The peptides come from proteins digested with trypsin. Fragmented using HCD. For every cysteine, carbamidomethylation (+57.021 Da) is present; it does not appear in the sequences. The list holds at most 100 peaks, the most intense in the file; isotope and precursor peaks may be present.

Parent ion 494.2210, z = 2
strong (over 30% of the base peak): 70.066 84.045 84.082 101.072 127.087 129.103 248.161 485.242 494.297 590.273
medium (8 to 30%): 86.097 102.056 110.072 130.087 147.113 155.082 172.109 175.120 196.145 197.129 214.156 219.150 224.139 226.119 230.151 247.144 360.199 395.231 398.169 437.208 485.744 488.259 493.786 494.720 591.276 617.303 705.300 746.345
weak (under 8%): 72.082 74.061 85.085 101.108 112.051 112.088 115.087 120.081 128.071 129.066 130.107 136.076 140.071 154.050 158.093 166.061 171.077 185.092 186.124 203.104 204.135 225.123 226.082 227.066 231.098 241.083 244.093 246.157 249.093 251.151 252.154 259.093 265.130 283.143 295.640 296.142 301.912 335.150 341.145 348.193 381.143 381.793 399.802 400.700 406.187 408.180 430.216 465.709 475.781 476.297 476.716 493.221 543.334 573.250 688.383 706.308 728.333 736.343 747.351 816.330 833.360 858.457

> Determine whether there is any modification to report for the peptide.
No.

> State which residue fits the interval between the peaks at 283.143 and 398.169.
With a residue mass of 115.027, aspartate (D) matches the gap of 115.026.

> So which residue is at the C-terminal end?
Residue: arginine (R).

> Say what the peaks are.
[(70.066, "immonium P"), (84.045, "immonium Q-NH3"), (101.072, "immonium Q"), (112.088, "immonium R-NH3"), (127.087, "a2"), (155.082, "b2"), (158.093, "y1-NH3"), (175.120, "y1"), (265.130, "b3-H2O"), (283.143, "b3"), (295.640, "y5++"), (296.142, "y5++ isotope"), (335.150, "y2"), (341.145, "internal-PQD"), (381.143, "b4-NH3"), (398.169, "b4"), (406.187, "y3"), (408.180, "y7-H2O++"), (465.709, "y8++"), (573.250, "y5-NH3"), (590.273, "y5"), (591.276, "y5 isotope"), (705.300, "y6"), (706.308, "y6 isotope"), (816.330, "y7-NH3"), (833.360, "y7")]

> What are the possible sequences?
  GPQDPSACR 0.99
Likely interfering peptide: QLEEQNAR/2 at m/z 494.25, with y2 246.157, y3 360.199, y4 488.259, y5 617.303, y6 746.345